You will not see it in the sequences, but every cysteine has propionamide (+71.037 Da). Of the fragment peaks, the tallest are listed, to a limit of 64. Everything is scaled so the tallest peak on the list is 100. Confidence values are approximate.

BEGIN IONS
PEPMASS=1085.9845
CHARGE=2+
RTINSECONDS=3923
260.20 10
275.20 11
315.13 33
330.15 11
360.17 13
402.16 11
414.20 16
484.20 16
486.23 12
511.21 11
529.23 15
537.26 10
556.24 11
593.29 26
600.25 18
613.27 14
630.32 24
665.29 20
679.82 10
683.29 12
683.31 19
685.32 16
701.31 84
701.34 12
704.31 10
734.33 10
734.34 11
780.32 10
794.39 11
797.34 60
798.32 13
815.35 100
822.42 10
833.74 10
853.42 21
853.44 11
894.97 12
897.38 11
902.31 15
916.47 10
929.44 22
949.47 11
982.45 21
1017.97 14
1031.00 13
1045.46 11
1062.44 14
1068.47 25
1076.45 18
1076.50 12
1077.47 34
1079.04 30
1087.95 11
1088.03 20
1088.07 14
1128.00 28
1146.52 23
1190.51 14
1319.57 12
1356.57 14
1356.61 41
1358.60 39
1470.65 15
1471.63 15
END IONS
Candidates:
  AQDVDATNPNYEIM[Oxidation]CMIR | strong, 95%
Modifications: oxidation on M14 | Elemental formula: C89H143N25O32S3 | Theoretical neutral mass: 2169.9493 Da | Intensity explained: 43% | Bonds covered: 9 of 17 | Taxon: Homo sapiens
Explained peaks:
815.35,b(8)
701.31,b(7)
797.34,b(8)-H2O
1356.61,y(10)
1077.47,parent-NH3^2
315.13,b(3)
593.29,y(4)
982.45,y(7)
853.42,y(6)
600.25,b(6)
414.20,b(4)
529.23,b(5)
1470.65,y(11)
798.32,b(8)-NH3
683.29,b(7)-H2O
402.16,int. DATN
511.21,b(5)-H2O

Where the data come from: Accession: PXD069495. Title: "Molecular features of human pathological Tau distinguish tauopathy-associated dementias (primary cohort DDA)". Species sampled: Homo sapiens. Recorded for this sample: material: cerebral cortex; clinical group: chronic traumatic encephalopathy; extract: sarkosyl-insoluble fraction. The proteins were cleaved with trypsin. Instrument for these spectra: timsTOF Pro.